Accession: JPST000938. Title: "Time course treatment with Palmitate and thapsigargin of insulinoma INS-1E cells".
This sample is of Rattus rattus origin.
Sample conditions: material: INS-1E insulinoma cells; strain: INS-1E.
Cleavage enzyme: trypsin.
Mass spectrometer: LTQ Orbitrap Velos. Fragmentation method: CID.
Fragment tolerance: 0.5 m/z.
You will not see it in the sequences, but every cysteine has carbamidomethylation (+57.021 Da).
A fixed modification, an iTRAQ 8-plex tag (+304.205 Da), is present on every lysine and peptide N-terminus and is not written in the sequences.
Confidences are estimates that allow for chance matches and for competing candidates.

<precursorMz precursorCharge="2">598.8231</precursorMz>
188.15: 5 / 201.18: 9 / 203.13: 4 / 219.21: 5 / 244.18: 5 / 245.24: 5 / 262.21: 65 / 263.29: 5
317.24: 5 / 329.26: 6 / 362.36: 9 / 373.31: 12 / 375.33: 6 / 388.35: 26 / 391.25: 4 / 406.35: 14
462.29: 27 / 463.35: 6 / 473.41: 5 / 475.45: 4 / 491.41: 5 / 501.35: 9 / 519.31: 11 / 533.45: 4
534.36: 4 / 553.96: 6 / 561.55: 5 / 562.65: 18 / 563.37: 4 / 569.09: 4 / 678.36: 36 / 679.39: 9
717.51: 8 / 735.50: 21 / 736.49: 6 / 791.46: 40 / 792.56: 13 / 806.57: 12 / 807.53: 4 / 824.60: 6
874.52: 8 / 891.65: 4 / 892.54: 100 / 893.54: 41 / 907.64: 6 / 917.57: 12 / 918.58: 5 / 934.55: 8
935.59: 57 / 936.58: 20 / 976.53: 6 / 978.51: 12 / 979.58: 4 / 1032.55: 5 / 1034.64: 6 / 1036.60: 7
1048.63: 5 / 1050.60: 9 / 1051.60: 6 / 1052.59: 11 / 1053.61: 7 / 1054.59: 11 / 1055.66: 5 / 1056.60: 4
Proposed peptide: TISEAESR
Reliability: 0.95
Monoisotopic mass: 1195.6351 Da | Intensity explained: 50% | Bonds covered: 5 of 7 | Measured neutral mass: 1195.632 Da
Assigned peaks: {"262.21": "y2", "391.25": "y3", "462.29": "y4", "678.36": "y6", "791.46": "y7", "406.35": "b1", "519.31": "b2", "735.50": "b4", "806.57": "b5", "935.59": "b6", "244.18": "y2-H2O", "245.24": "y2-NH3", "373.31": "y3-H2O", "501.35": "b2-H2O", "717.51": "b4-H2O", "917.57": "b6-H2O", "491.41": "a2", "463.35": "y4 13C", "679.39": "y6 13C", "736.49": "b4 13C", "792.56": "y7 13C", "807.53": "b5 13C", "918.58": "b6-H2O 13C", "936.58": "b6 13C"}